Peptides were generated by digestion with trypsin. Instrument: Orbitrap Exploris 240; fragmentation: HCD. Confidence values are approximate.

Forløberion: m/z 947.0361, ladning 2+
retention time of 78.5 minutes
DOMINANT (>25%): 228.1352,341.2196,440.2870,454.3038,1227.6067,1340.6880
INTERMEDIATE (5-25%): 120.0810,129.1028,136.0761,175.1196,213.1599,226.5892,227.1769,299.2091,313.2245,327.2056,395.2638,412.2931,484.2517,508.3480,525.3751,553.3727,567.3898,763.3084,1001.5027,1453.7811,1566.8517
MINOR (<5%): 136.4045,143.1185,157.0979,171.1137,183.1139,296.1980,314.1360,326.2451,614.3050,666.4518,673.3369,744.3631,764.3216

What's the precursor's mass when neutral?
1892.058 Da. Working: subtract the proton mass 1.00728 from the m/z, then multiply by 2.

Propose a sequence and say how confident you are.
VGAVLILPEGFELAPPDR, 0.99

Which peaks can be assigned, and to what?
120.0810 imm F, 129.1028 a2, 143.1185 int(AV-CO), 157.0979 b2, 171.1137 int(AV), 175.1196 y1, 213.1599 int(VL), 227.1769 int(LI), 228.1352 b3, 299.2091 a4, 326.2451 int(VLI), 327.2056 b4, 341.2196 int(GAVL), 412.2931 a5, 440.2870 b5, 484.2517 y4, 525.3751 a6, 553.3727 b6, 614.3050 y11²⁺, 666.4518 b7, 1001.5027 y9, 1227.6067 y11, 1340.6880 y12, 1453.7811 y13, 1566.8517 y14

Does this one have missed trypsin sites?
Zero missed sites.

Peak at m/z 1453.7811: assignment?
m/z 1453.7811 represents y13, namely the last 13 residues (ILPEGFELAPPDR), charge 1+.

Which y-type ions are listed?
y1, y4, y9, y11, y12, y13 and y14.